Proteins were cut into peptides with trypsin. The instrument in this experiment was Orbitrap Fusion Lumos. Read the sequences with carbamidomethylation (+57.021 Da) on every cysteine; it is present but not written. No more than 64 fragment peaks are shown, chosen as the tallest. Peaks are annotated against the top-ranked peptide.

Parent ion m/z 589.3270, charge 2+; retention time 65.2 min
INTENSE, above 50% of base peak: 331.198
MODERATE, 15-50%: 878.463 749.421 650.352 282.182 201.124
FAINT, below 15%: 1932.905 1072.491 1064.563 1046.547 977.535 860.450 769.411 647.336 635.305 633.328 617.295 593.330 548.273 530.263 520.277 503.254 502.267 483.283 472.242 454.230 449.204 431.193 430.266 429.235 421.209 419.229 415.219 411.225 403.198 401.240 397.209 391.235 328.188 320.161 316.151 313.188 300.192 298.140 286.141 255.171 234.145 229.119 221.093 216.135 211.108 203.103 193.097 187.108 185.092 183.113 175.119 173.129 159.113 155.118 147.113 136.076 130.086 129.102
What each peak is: 129.102 (y1-H2O), 130.086 (y1-NH3), 136.076 (Y immonium), 147.113 (y1), 159.113 (internal SV-CO), 173.129 (a2), 183.113 (b2-H2O), 185.092 (internal PS), 187.108 (internal SV), 193.097 (internal GY-CO), 201.124 (b2), 211.108 (internal VE-H2O), 216.135 (y2-H2O), 221.093 (internal GY), 229.119 (internal VE), 234.145 (y2), 282.182 (b3-H2O), 286.141 (internal EVG), 298.140 (internal SVE-H2O), 300.192 (b3), 313.188 (y3-H2O), 316.151 (internal SVE), 320.161 (internal VGY), 328.188 (internal VEV), 331.198 (y3), 401.240 (a4), 411.225 (b4-H2O), 415.219 (internal SVEV), 419.229 (internal VGYV), 429.235 (b4), 430.266 (y4), 449.204 (internal EVGY), 593.330 (y5), 633.328 (y6-NH3), 650.352 (y6), 749.421 (y7), 860.450 (y8-H2O), 878.463 (y8), 977.535 (y9), 1046.547 (y10-H2O), 1064.563 (y10)
Candidate peptides:
1) LSVEVGYVPSK (prob. 0.99)
Modified residues: none
Calculated monoisotopic mass: 1176.6390 Da
Error: +0.3 ppm
Bonds covered: 10 of 10
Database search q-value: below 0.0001
From protein: PLAT domain-containing protein (g.19233, A0A1B6GEY0)
Precursor neutral mass: 1176.639 Da